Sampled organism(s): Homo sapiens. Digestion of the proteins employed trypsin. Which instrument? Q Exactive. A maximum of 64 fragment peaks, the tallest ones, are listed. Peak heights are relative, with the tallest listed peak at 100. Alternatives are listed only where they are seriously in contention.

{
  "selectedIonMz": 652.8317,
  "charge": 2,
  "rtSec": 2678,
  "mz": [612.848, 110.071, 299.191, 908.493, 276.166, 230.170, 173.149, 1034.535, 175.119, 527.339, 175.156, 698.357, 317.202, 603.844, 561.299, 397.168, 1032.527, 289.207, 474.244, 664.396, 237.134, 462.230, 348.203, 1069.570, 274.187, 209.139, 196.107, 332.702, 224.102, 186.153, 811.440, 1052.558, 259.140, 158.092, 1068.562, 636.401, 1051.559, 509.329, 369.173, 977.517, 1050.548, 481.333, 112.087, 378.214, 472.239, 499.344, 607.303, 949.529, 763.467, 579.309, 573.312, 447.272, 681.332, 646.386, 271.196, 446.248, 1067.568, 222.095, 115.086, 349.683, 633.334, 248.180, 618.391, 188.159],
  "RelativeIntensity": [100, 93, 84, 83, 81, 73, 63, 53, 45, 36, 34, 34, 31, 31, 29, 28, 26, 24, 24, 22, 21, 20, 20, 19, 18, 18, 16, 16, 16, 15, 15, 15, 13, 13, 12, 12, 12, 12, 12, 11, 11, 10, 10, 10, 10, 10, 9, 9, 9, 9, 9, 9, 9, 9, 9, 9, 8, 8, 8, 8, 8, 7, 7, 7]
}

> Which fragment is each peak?
- y1, 175.12
- y2, 276.17
- y4, 462.23
- y5, 561.30
- y6, 698.36
- y6++, 349.68
- y7, 811.44
- y8, 908.49
- b1, 397.17
- b3, 607.30
- y1-NH3, 158.09
- y2-NH3, 259.14
- y6-NH3, 681.33
- b3-H3PO4, 509.33
- b4-H3PO4, 646.39
- a1, 369.17
- a3, 579.31
- precursor-H3PO4++, 603.84
- int(PLH), 348.20
- int(PLHV), 447.27
- int(PLHVGE), 633.33
- H immonium, 110.07
- R-NH3 immonium, 112.09
- cleaved tag, 230.17

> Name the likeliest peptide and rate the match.
[TMT6plex]-S[Phospho]PLHVGETR
Confidence: 99%

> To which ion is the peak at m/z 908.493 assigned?
At m/z 908.493 the ion is y8, which denotes the last 8 residues (PLHVGETR), charge 1+.

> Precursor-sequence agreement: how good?
Theoretical m/z = 652.8317, thus error = 0.0 ppm.

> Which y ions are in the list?
y1, y2, y4, y5, y6, y7 and y8.